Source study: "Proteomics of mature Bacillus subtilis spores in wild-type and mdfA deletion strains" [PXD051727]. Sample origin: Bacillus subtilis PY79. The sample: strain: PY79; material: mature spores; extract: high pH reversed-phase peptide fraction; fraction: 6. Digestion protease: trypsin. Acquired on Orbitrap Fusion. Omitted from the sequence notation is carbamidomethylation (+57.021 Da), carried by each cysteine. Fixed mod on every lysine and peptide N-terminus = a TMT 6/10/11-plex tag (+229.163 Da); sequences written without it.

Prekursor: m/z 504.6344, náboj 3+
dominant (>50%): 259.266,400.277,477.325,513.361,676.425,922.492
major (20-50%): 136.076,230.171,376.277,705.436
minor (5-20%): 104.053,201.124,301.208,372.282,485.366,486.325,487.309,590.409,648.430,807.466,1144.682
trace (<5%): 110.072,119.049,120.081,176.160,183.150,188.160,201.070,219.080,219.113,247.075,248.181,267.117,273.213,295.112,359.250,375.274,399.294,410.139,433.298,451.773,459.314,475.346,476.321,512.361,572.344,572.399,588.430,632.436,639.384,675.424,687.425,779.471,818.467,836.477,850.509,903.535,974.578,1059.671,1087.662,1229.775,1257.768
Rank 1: AVIYMDITK - near certain
Mods: only the fixed ones
Precursor mass error: -1.4 ppm
Matched intensity: 79%
Cleavages seen: 8 of 8
Protein: Sporulation protein YpeB (ypeB, P38490)
Neutral mass: 1510.881 Da
Order not fixed by the main ion series: none
Fragment annotation:
  104.053 imm M
  136.076 imm Y
  219.080 int. MD-28
  230.171 intact tag
  247.075 int. MD
  267.117 int. YM-28
  273.213 a1
  295.112 int. YM
  301.208 b1
  359.250 y1-17
  372.282 a2
  376.277 y1
  400.277 b2
  410.139 int. YMD
  459.314 y2-18
  477.325 y2
  485.366 a3
  513.361 b3
  572.399 y3-18
  590.409 y3
  648.430 a4
  676.425 b4
  687.425 y4-18
  705.436 y4
  779.471 a5
  807.466 b5
  818.467 y5-18
  836.477 y5
  922.492 b6